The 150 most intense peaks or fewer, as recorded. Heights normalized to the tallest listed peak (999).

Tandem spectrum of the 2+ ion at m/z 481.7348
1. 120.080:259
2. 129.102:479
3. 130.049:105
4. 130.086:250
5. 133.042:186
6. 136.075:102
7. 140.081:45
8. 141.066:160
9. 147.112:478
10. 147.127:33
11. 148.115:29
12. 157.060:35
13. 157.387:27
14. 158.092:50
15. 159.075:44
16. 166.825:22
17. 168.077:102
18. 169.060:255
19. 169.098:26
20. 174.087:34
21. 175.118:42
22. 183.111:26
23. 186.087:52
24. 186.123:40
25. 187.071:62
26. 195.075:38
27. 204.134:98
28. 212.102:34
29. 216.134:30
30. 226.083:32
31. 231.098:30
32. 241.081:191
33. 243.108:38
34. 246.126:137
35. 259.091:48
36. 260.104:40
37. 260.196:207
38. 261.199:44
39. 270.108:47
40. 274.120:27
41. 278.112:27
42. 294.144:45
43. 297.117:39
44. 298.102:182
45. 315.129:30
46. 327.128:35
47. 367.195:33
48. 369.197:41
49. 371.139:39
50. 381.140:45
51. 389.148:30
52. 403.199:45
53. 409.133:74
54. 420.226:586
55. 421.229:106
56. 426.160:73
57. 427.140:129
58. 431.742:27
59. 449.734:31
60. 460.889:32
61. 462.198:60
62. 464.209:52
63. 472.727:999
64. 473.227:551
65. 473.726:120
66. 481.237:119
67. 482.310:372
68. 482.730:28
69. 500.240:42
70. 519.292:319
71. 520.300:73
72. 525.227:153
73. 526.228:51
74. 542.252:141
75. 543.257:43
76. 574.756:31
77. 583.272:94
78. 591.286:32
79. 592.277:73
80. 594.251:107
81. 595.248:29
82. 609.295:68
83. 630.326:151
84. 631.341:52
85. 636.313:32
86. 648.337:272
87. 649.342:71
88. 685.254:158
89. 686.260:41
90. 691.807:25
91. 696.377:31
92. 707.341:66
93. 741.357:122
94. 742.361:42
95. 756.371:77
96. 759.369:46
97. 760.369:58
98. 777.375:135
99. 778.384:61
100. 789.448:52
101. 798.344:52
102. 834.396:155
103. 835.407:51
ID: QGEEVC(cam)IK
Conf.: 99%
Competing matches: none in contention
Modifications: carbamidomethylation on C6 | Chemical formula: C39H67N11O15S | Precursor mass error: +1.2 ppm | Intensity explained: 68% | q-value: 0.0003 | Protein: Eukaryotic translation initiation factor 5B (iffb-1, G5EGT7) | Location: 1007-1014 | Stretches of unproven order: none
Ion assignments: 147.11 y1, 260.20 y2, 420.23 y3, 519.29 y4, 648.34 y5, 777.38 y6, 834.40 y7, 186.09 b2, 315.13 b3, 129.10 y1-18, 130.09 y1-17, 403.20 y3-17, 630.33 y5-18, 759.37 y6-18, 168.08 b2-18, 169.06 b2-17, 297.12 b3-18, 298.10 b3-17, 426.16 b4-18, 427.14 b4-17, 525.23 b5-18, 685.25 b6-18, 798.34 b7-18, 158.09 a2, 472.73 precursor-18^2, 159.08 GE-28 internal, 187.07 GE internal, 231.10 EE-28 internal, 241.08 EE-18 internal, 246.13 C(cam)I-28 internal, 259.09 EE internal, 260.10 VC(cam) internal, 274.12 C(cam)I internal, 371.14 EVC(cam)-18 internal, 389.15 EVC(cam) internal, 133.04 imm(C(cam)), 148.12 y1+i, 261.20 y2+i, 421.23 y3+i, 473.23 precursor-18^2+i, 473.73 precursor-18^2+2i, 520.30 y4+i, 526.23 b5-18+i, 649.34 y5+i, 686.26 b6-18+i, 778.38 y6+i, 835.41 y7+i

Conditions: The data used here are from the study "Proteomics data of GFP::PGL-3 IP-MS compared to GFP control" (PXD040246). This sample is of Caenorhabditis elegans origin. Embryo extracts incubated with GFP-Trap beads, washed, boiled in SDS buffer, SDS-PAGE and in-gel digestion; nanoLC (C18, 73-min gradient) on Orbitrap Exploris 480 with FAIMS Pro (CV -45/-65), DDA, label-free quantification. Experimental condition: material: embryos; treatment: heat stress (26 °C); extract: GFP-Trap immunoprecipitation. Enzymatic digestion was performed using trypsin. Fragment spectra were generated by HCD and measured on Orbitrap Exploris 480.